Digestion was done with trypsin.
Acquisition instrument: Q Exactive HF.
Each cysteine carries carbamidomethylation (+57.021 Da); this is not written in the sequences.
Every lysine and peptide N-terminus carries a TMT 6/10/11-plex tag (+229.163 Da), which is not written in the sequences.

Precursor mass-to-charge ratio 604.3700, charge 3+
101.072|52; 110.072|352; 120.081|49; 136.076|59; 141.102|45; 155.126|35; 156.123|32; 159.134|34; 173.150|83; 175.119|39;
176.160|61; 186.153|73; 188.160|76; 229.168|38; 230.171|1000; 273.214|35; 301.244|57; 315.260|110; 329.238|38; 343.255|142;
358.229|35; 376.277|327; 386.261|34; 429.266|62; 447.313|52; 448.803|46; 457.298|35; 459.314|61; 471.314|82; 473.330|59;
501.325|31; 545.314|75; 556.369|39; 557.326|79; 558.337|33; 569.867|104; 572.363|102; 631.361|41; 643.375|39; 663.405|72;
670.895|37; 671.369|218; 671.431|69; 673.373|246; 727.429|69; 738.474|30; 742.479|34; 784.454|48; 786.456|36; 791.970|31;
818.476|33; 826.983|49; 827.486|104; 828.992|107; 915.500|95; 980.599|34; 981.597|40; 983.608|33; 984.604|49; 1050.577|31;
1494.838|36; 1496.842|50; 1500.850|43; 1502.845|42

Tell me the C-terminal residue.
Lysine (K)

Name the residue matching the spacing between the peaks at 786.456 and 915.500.
Spacing 129.044 -> glutamate (E), residue mass 129.043.

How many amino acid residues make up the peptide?
Residue count: 9.

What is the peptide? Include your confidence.
LQSDLEYKK, 99%

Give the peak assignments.
whole tag (230.171); y1 (376.277); b4 (673.373); b1 (343.255); a1 (315.260); y5²⁺ (569.867); b6 (915.500); b2 (471.314); Imm-Y (136.076); Imm-Q (101.072); y3²⁺ (448.803); y7²⁺ (670.895); b5 (786.456)

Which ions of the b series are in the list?
b1, b2, b4, b5 and b6.